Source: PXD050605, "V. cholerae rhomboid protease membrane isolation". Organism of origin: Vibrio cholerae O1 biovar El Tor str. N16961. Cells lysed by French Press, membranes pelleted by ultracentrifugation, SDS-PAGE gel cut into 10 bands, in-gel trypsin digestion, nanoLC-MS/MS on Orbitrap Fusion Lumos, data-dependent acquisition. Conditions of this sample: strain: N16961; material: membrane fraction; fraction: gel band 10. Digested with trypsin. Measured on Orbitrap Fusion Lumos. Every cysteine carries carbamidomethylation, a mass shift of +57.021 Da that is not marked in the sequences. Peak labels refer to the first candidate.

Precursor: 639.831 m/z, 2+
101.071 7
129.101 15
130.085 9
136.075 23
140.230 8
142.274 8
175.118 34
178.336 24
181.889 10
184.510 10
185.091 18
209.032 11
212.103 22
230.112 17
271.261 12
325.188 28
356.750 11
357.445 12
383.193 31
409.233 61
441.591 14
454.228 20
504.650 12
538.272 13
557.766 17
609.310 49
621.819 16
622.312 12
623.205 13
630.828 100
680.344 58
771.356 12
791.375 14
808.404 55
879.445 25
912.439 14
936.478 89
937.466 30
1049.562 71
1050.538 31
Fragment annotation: 175.118 y1, 409.233 y3, 538.272 y4, 609.310 y5, 680.344 y6, 808.404 y7, 879.445 y8, 936.478 y9, 1049.562 y10, 230.112 b2, 791.375 y7-NH3, 212.103 b2-H2O, 325.188 b3-H2O, 383.193 b4-NH3, 454.228 b5-NH3, 101.071 a1, 630.828 precursor-H2O++
Hits:
* QTLGAQAAEPHR - 99%
PTMs: none | Formula: C53H87N19O18 | Calculated monoisotopic mass: 1277.6476 Da | Cleavages seen: 9 of 11 | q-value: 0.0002 | Species: Vibrio cholerae | Observed mass: 1277.647 Da | Stretches of unproven order: Q1-T2, P10-H11